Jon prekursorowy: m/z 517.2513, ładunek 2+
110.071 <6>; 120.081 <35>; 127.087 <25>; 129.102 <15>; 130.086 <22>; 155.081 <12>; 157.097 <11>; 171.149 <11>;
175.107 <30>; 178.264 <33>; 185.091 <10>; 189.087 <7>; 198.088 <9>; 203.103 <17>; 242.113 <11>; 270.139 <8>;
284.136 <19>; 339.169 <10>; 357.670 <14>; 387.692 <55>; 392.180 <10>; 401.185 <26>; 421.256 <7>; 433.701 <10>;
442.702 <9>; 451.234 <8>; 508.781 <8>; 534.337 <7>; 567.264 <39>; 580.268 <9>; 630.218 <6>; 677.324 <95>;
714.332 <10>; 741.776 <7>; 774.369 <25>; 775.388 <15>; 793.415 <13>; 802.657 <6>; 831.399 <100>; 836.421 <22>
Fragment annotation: 451.23 y3+ | 580.27 y4+ | 677.32 y5+ | 339.17 y5++ | 774.37 y6+ | 387.69 y6++ | 831.40 y7+ | 203.10 b2+ | 185.09 b2-H2O+ | 242.11 b3-H2O+ | 175.11 a2+ | 127.09 int(GP-CO) | 155.08 int(GP) | 120.08 imm(F)
Call: TTGPPEFER (confident, 99%)
Chemical formula: C45H68N12O16
Monoisotopic mass: 1032.4876 Da
Precursor error: +0.4 ppm
Intensity explained: 56%
Backbone bonds with an ion: 5 of 8
Order not fixed by the main ion series: F7-R9

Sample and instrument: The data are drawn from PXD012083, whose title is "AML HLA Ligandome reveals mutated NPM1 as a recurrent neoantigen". Sample: Homo sapiens. There was no protease digestion in this experiment. Peptides were fragmented with HCD.